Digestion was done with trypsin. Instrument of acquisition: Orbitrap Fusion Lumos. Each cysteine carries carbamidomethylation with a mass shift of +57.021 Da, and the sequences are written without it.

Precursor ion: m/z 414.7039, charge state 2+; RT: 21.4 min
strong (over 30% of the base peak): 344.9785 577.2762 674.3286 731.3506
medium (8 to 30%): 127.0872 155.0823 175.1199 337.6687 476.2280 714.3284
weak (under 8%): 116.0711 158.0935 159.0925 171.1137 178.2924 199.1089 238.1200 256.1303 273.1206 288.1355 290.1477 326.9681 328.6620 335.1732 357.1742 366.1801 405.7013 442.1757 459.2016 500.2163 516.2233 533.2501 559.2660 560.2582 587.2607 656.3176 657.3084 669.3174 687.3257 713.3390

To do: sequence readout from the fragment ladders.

With a charge of 2+, the precursor at m/z 414.7039 amounts to 827.393 Da as a neutral molecule.

y series read C-terminus first; origin at water plus a proton (19.018):
y1 175.1199: +156.1021 = R
y2 290.1477: +115.0278 = D
y3 476.2280: +186.0803 = W
y4 577.2762: +101.0482 = T
y5 674.3286: +97.0524 = P
y6 731.3506: +57.0220 = G
Beyond the last y ion, up to the whole peptide (MH+): 97.05 = P

PGPTWDR matches; calculated mass 827.393 Da.

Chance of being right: 99%
Labelled peaks:
- y1, 175.1199
- y2, 290.1477
- y3, 476.2280
- y4, 577.2762
- y5, 674.3286
- y5²⁺, 337.6687
- y6, 731.3506
- y6²⁺, 366.1801
- b2, 155.0823
- y1-NH3, 158.0935
- y2-NH3, 273.1206
- y3-NH3, 459.2016
- y4-H2O, 559.2660
- y5-H2O, 656.3176
- y5-NH3, 657.3084
- y5-H2O²⁺, 328.6620
- y6-H2O, 713.3390
- y6-NH3, 714.3284
- y6-H2O²⁺, 357.1742
- b4-H2O, 335.1732
- a2, 127.0872
- precursor-H2O²⁺, 405.7013
- internal PT-CO, 171.1137
- internal PT, 199.1089
- internal GPT-H2O, 238.1200
- internal GPT, 256.1303
- internal TW, 288.1355
- internal PTWD, 500.2163
- immonium W, 159.0925